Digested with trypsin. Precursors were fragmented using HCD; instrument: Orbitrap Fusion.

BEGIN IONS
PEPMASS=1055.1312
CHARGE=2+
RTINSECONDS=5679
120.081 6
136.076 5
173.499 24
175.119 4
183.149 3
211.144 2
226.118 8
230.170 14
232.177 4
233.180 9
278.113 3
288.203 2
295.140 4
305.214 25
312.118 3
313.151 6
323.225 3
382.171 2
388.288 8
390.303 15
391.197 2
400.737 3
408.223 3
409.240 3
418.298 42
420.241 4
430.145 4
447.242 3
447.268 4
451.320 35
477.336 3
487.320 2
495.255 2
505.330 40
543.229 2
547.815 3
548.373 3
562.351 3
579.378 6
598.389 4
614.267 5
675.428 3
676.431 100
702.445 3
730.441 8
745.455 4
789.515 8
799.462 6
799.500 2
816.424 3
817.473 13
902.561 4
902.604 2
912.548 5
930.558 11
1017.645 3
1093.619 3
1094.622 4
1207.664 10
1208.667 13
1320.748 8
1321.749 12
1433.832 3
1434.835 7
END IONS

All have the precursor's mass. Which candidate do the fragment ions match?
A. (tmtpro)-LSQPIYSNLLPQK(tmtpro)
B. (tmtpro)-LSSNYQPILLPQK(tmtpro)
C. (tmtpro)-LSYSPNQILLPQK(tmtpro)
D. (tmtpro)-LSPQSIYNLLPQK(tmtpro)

The answer is D.

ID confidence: 99%
Fragment ions: 136.076 immonium Y, 183.149 internal LP-CO, 211.144 internal LP, 226.118 internal PQ, 278.113 internal YN, 295.140 internal SPQ-H2O, 305.214 cleaved tag, 313.151 internal SPQ, 390.303 a1, 391.197 internal IYN, 418.298 b1, 451.320 y1, 477.336 a2, 487.320 b2-H2O, 505.330 b2, 562.351 y2-NH3, 579.378 y2, 676.431 y3, 702.445 a4, 730.441 b4, 789.515 y4, 799.462 b5-H2O, 817.473 b5, 902.561 a6, 902.604 y5, 912.548 b6-H2O, 930.558 b6, 1093.619 b7, 1094.622 b7 iso1, 1207.664 b8, 1208.667 b8 iso1, 1320.748 b9, 1321.749 b9 iso1, 1433.832 b10